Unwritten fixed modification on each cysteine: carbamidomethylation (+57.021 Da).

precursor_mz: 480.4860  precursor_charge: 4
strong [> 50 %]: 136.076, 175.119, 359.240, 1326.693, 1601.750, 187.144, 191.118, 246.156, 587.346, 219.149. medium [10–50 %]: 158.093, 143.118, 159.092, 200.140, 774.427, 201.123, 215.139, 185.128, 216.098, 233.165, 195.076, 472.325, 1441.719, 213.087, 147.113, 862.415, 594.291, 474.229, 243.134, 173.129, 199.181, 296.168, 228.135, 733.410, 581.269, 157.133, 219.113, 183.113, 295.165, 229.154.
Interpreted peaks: 175.119 (y(1) +R); 581.269 (y(4) +ENY); 1326.693 (y(10)); 1441.719 (y(11) +D); 1601.750 (y(12) +C); 219.113 (b(2) +AF); 158.093 (y(1)-NH3); 191.118 (a(2)); 136.076 (imm. Y)
Candidate: AFVCDIRPEIHENYR (confidence 0.99)
Cleavages seen: 6 of 14
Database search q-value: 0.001
From protein: V-type proton ATPase subunit G 1 (Atp6v1g1, Q9CR51)
Taxon: Mus musculus
Observed mass: 1917.915 Da
Cleavage: one end was not made by the enzyme

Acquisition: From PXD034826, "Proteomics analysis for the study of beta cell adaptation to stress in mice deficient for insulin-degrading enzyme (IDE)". Source organism: Mus musculus. Conditions of this sample: strain: NOD; material: pancreatic islets. The peptides result from digestion with trypsin. Measured on timsTOF. Processing: isotope clusters collapsed and converted to charge 1; other peaks left as measured.